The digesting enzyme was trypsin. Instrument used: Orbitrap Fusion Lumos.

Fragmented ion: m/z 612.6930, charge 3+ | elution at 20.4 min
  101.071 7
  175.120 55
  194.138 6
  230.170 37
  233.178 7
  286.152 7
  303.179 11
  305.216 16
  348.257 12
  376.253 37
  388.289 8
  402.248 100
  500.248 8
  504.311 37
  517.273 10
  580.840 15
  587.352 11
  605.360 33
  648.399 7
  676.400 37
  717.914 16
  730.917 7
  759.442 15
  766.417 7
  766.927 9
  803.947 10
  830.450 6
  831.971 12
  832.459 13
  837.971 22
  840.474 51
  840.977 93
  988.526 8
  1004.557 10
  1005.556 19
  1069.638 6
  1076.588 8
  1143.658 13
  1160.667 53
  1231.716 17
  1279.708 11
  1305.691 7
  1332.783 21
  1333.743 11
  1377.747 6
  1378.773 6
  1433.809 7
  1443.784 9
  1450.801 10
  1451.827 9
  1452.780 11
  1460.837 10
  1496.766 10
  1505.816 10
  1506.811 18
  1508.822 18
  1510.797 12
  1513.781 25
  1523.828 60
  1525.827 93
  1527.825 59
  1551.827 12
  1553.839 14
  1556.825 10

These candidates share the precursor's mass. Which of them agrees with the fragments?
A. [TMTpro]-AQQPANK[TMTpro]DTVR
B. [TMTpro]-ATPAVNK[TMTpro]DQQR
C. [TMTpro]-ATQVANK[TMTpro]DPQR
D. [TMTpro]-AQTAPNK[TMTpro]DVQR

Answer: D

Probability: 0.99
Marked peaks: 101.071 [immonium Q], 175.120 [y1], 286.152 [y2-NH3], 303.179 [y2], 305.216 [tag ion], 348.257 [a1], 376.253 [b1], 402.248 [y3], 500.248 [y4-NH3], 504.311 [b2], 517.273 [y4], 580.840 [y7 2+], 587.352 [b3-H2O], 605.360 [b3], 648.399 [a4], 676.400 [b4], 717.914 [b8 2+], 730.917 [y10 2+], 1143.658 [y7-NH3], 1160.667 [y7], 1231.716 [y8], 1443.784 [y10-NH3], 1460.837 [y10]